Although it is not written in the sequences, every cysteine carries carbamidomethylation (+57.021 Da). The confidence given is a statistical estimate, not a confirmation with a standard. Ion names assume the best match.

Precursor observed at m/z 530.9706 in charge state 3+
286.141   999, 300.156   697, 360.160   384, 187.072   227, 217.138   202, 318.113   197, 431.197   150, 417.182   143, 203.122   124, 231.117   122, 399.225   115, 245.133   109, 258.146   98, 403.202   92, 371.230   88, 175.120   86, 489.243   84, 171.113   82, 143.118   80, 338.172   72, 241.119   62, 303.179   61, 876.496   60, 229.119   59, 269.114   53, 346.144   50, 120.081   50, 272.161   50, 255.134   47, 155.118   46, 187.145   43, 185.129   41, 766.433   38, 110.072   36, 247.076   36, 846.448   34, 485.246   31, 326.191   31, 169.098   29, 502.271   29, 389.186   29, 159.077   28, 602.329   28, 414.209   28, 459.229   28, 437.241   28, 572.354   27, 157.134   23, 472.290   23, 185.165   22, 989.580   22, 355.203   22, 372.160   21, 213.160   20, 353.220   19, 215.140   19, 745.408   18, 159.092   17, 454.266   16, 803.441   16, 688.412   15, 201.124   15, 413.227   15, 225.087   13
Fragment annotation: 175.120 -> y1 | 303.179 -> y3 | 489.243 -> y5 | 602.329 -> y6 | 171.113 -> b2 | 876.496 -> b9 | 989.580 -> b10 | 143.118 -> a2 | 110.072 -> imm H
Peptide: AVVLHGIADLLADGAR
Probability correct: 90%
Modifications: none | Formula: C70H119N21O21 | Monoisotopic mass: 1589.8889 Da | Mass error: +0.6 ppm | Explained intensity: 10% | Backbone bonds with an ion: 6 of 15 | Source protein: Multifunctional cyclase-dehydratase-3-O-methyl transferase TcmN (tcmN2, A0ABY3Z1Q4) | Location: 36-51 | Organism: Streptomyces rimosus | Residues the ladder does not order: A1-V2, V3-D9, A12-D13, G14-A15

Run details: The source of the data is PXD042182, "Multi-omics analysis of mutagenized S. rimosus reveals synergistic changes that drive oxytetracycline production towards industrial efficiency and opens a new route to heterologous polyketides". The sample analysed here came from Streptomyces rimosus subsp. rimosus. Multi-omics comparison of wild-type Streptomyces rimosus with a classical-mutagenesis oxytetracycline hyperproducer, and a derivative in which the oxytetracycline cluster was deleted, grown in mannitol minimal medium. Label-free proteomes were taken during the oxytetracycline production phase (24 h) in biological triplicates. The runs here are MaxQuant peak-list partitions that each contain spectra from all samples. The sample: material: cells. The protein sample was treated with trypsin for digestion. The experiment used Q Exactive HF as its mass spectrometer. Fragment m/z values are singly charged equivalents where a charge could be assigned, and as recorded otherwise.